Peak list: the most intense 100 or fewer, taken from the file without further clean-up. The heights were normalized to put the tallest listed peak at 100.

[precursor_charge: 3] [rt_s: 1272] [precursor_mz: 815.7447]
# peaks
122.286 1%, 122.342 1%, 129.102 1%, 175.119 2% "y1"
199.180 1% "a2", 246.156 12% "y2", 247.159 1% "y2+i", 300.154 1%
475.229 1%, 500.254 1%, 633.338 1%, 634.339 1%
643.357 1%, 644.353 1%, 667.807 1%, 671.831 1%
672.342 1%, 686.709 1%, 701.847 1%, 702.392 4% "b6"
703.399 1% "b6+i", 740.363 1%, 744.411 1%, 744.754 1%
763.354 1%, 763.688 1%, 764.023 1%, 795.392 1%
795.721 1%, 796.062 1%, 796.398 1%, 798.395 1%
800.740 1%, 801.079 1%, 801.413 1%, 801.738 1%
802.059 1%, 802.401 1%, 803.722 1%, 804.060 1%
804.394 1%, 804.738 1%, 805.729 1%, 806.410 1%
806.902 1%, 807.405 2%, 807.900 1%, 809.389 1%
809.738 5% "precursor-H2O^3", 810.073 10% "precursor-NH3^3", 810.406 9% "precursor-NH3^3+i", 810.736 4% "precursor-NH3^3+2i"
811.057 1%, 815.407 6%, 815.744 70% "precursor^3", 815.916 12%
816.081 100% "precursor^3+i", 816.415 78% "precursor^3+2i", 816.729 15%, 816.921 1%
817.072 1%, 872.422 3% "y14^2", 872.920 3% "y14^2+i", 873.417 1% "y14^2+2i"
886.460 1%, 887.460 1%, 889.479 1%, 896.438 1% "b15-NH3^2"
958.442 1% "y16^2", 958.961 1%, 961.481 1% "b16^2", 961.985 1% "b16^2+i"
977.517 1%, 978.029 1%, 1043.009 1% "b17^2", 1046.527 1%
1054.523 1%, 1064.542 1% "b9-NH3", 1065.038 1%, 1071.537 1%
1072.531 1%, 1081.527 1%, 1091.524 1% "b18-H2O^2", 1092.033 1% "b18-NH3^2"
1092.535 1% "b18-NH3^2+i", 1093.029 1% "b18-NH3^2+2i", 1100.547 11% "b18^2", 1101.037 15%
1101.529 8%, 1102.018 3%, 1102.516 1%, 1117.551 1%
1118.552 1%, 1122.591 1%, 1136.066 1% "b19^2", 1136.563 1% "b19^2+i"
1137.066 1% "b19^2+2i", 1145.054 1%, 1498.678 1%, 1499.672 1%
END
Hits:
1. LIFRGDHNQHRESFAIYDAR	0.90
Explained intensity: 77% | Backbone bonds with an ion: 6 of 19 | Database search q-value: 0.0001 | Protein: Ribonuclease G (Amuc_0541, B2UP09) | Protein positions: 485-504 | Protein's organism: Akkermansia muciniphila | Observed mass: 2444.212 Da | Order not shown by the fragments: L1-R4, G5-D6, H7-I16

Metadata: The biological source of the sample is Akkermansia muciniphila ATCC BAA-835. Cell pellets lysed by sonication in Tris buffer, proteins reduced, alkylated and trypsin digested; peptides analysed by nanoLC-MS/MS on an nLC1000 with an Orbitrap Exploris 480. Recorded for this sample: strain: MucT (ATCC BAA-835); material: cells; medium: basal medium; treatment: vehicle control; time: 21 h. Digestion of the proteins employed trypsin. Peptides were fragmented with HCD and the spectra were recorded on Orbitrap Exploris 480.